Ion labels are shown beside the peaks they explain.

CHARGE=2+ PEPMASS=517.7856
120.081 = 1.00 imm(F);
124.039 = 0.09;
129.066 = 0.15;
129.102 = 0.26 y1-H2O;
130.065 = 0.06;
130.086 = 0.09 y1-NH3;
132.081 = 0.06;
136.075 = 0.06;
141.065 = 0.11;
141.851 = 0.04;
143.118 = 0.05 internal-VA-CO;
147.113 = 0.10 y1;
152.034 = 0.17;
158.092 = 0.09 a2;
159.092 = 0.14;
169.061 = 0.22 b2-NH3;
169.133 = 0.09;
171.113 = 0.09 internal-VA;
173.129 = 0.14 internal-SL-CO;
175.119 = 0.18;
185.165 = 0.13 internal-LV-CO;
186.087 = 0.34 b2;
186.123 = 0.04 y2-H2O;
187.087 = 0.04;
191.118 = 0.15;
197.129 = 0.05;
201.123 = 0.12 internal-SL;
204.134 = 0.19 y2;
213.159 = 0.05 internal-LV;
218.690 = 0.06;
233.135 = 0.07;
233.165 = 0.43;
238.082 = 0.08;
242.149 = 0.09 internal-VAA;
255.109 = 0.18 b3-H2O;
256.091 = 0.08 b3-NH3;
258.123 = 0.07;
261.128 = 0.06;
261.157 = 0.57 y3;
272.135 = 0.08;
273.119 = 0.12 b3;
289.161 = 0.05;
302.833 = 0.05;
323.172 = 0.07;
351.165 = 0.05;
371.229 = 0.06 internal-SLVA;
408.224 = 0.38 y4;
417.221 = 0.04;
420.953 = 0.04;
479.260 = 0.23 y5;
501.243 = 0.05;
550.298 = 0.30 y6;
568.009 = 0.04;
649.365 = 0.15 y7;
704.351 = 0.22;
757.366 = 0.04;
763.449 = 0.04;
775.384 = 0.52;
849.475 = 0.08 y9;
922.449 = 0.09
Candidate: GQSLVAAFGGK (prob. 99%)
Modified residues: none | Elemental formula: C46H75N13O14 | Theoretical neutral mass: 1033.5556 Da | Error: +1.0 ppm | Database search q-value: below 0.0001 | Protein match: PTS system glucose-specific EIICB component (ptsG, B4F2E0) | Organism: Proteus mirabilis | Measured neutral mass: 1033.557 Da

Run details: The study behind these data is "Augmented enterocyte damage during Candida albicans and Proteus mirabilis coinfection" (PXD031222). The study covers Candida albicans and Proteus mirabilis HI4320. Recorded for this sample: strain: HI4320; medium: KBM cell culture medium; treatment: none (unconditioned medium); time: 5 h. Enzymatic digestion was performed using trypsin. Mass spectrometer: Q Exactive HF.